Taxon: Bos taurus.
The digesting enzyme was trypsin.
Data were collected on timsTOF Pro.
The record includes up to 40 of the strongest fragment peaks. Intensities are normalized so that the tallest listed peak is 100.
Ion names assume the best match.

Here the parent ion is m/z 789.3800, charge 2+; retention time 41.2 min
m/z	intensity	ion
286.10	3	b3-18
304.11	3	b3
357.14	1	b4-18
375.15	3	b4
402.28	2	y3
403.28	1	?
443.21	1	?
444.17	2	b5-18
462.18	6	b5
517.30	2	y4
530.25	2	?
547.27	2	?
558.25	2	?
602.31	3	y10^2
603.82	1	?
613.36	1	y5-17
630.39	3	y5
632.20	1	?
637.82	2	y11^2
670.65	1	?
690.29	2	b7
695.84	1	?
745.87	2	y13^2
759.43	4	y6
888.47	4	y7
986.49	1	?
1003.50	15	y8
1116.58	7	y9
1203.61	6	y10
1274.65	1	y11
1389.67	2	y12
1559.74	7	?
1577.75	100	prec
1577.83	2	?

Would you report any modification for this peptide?
No, none to report.

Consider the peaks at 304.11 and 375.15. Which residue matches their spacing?
The peaks are 71.04 apart, matching alanine (A) with residue mass 71.04.

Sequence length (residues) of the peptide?
Peptide length = 14 residues.

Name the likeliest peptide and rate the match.
STDASLDEELDRVK
Chance of being right: 0.99